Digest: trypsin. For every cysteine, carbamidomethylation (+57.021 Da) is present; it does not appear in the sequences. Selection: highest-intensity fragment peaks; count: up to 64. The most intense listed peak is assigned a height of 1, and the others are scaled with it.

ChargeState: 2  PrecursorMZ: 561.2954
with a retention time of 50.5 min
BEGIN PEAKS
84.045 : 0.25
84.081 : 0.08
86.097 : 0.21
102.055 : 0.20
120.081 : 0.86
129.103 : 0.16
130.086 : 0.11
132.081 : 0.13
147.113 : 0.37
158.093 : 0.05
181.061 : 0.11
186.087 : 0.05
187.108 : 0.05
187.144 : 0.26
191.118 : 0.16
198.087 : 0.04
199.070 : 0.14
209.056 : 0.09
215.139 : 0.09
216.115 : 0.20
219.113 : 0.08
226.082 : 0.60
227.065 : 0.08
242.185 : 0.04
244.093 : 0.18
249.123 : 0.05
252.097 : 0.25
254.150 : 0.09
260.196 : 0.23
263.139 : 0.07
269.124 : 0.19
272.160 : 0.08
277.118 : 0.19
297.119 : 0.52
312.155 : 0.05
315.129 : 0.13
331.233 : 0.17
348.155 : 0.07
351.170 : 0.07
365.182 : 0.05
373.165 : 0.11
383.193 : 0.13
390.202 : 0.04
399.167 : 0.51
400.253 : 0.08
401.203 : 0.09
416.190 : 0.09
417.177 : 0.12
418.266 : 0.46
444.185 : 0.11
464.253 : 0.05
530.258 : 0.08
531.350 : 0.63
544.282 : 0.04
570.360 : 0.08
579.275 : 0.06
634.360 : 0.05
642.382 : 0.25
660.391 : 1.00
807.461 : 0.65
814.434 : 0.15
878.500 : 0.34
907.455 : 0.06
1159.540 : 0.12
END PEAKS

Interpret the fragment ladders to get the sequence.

Precursor m/z 561.2954, charge 2+, neutral mass 1120.576 Da.

The y ions, taken from the C-terminus, build up from water plus a proton (19.018):
y1 147.113: +128.095 = K
y2 260.196: +113.083 = L/I
y3 331.233: +71.037 = A
y4 418.266: +87.033 = S
y5 531.350: +113.084 = L/I
y6 660.391: +129.041 = E
y7 807.461: +147.070 = F
y8 878.500: +71.039 = A
Gap between the last y ion and the whole peptide (MH+): 243.08 = possibly D + Q, or E + N, or G + W (order not shown)

For the b series, read from the N-terminus and start from a proton (1.007):
b2 244.093: +243.086 = possibly D + Q, or E + N, or G + W (order not shown)
b3 315.129: +71.036 = A

From these steps alone: [243.086 Da]AFELSALK. Each L may be isoleucine.

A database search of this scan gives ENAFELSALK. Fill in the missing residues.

EN accounts for the 243.086 gap (calc. 243.086).
Whole peptide: calculated 1120.576 Da, measured 1120.576.

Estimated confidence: confident
Labelled peaks: 660.39 -> y6; 120.08 -> imm. F; 807.46 -> y7; 531.35 -> y5; 226.08 -> b2-H2O; 297.12 -> b3-H2O; 418.27 -> y4; 147.11 -> y1; 878.50 -> y8; 84.05 -> imm. E-H2O; 642.38 -> y6-H2O; 260.20 -> y2; 86.10 -> imm. L/I; 102.06 -> a1; 277.12 -> FE internal; 244.09 -> b2; 331.23 -> y3; 191.12 -> AF-CO internal; 129.10 -> y1-H2O; 315.13 -> b3; 130.09 -> y1-NH3; 444.19 -> b4-H2O; 254.15 -> LSA-H2O internal; 401.20 -> ELSA internal; 272.16 -> LSA internal; 219.11 -> AF internal; 227.07 -> b2-NH3; 84.08 -> imm. K-NH3; 400.25 -> y4-H2O; 348.16 -> AFE internal; 249.12 -> FE-CO internal; 158.09 -> NA-CO internal; 186.09 -> NA internal; 390.20 -> FEL internal; 242.19 -> y2-H2O